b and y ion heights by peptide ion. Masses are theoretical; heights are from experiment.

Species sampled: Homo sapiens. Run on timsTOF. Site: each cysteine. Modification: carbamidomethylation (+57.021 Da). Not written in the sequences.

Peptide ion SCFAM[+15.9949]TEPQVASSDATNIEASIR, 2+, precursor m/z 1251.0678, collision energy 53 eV
375.235	999 (y3)
688.399	759 (y6)
714.259	860 (b6)
802.442	759 (y7)
843.301	822 (b7)
903.489	974 (y8)

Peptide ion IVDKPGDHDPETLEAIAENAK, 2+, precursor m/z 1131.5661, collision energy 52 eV
456.282	911 (b4)
461.235	809 (y4)
532.273	999 (y5)
553.334	873 (b5)
645.357	544 (y6)
725.383	531 (b7)
977.469	531 (b9)
1285.663	228 (y12)

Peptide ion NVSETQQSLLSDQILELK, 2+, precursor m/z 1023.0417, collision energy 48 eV
430.193	999 (b4)
502.324	824 (y4)
531.241	570 (b5)
615.408	403 (y5)
659.299	517 (b6)
743.466	491 (y6)
787.358	639 (b7)
874.390	184 (b8)
945.525	692 (y8)
1058.609	368 (y9)
1100.558	561 (b10)
1258.725	193 (y11)

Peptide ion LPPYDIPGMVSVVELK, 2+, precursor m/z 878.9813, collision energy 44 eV
260.197	205 (y2)
308.197	503 (b3)
389.239	433 (y3)
488.308	543 (y4)
586.287	291 (b5)
587.376	802 (y5)
674.408	268 (y6)
699.371	669 (b6)
796.424	181 (b7)
853.445	472 (b8)
961.539	173 (y9)
984.486	244 (b9)
1058.591	999 (y10)
1170.586	165 (b11)
1171.676	496 (y11)
1286.702	291 (y12)
1546.819	362 (y14)

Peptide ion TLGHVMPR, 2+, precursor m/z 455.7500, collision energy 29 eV
272.172	197 (y2)
403.212	353 (y3)
409.219	156 (b4)
502.281	204 (y4)
508.288	180 (b5)
639.328	177 (b6)
639.340	170 (y5)
696.361	999 (y6)
736.381	153 (b7)

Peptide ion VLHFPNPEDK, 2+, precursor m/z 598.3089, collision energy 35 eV
350.219	680 (b3)
488.235	999 (y4)
497.287	542 (b4)
594.340	250 (b5)
602.278	396 (y5)
699.331	853 (y6)
846.399	362 (y7)
983.458	500 (y8)

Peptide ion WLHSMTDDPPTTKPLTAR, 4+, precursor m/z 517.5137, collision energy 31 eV
279.174	923 (y5++)
347.204	310 (y3)
437.230	318 (b3)
444.269	469 (y8++)
460.288	439 (y4)
492.795	636 (y9++)
524.262	999 (b4)
541.322	674 (y10++)
542.232	598 (b9++)
557.341	870 (y5)
655.302	363 (b5)
685.436	553 (y6)
706.873	484 (y13++)
772.393	454 (y14++)
786.483	409 (y7)
871.377	462 (b7)
887.531	462 (y8)
984.584	522 (y9)
986.404	507 (b8)
1083.456	310 (b9)

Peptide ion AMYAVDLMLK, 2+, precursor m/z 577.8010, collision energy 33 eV
391.237	999 (y3)
504.321	286 (y4)
619.348	363 (y5)
718.417	274 (y6)
789.454	369 (y7)
952.517	668 (y8)
1008.489	293 (b9)
1083.558	445 (y9)

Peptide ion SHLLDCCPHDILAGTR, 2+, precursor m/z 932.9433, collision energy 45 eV
225.098	840 (b2)
338.182	624 (b3)
451.266	102 (b4)
517.309	999 (y5)
566.293	659 (b5)
630.393	806 (y6)
726.324	954 (b6)
979.532	522 (y9)
983.407	522 (b8)
1139.563	534 (y10)
1299.593	114 (y11)
1527.704	102 (y13)

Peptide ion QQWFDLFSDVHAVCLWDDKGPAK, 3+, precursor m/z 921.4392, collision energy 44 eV
315.203	400 (y3)
372.224	569 (y4)
443.204	575 (b3)
500.319	418 (y5)
615.346	315 (y6)
680.340	999 (y12++)
730.373	291 (y7)
748.869	545 (y13++)
798.404	430 (y14++)
818.383	115 (b6)
855.917	551 (y15++)
899.433	678 (y16++)
916.452	472 (y8)
972.967	630 (y17++)
1029.509	642 (y18++)
1029.536	291 (y9)
1087.023	442 (y19++)
1160.557	339 (y20++)
1189.567	188 (y10)
1224.557	303 (b20++)
1253.597	466 (y21++)
1317.626	212 (y22++)

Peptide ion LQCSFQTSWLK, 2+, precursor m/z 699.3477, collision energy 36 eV
260.197	718 (y2)
402.181	218 (b3)
446.276	263 (y3)
533.308	454 (y4)
634.356	527 (y5)
762.414	490 (y6)
909.483	427 (y7)
996.515	454 (y8)
1156.546	999 (y9)
1284.604	263 (y10)

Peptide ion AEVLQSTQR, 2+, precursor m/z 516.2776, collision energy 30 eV
201.087	351 (b2)
300.155	429 (b3)
303.178	122 (y2)
404.225	312 (y3)
491.257	643 (y4)
619.316	741 (y5)
729.378	175 (b7)
732.400	999 (y6)
831.468	434 (y7)
960.511	175 (y8)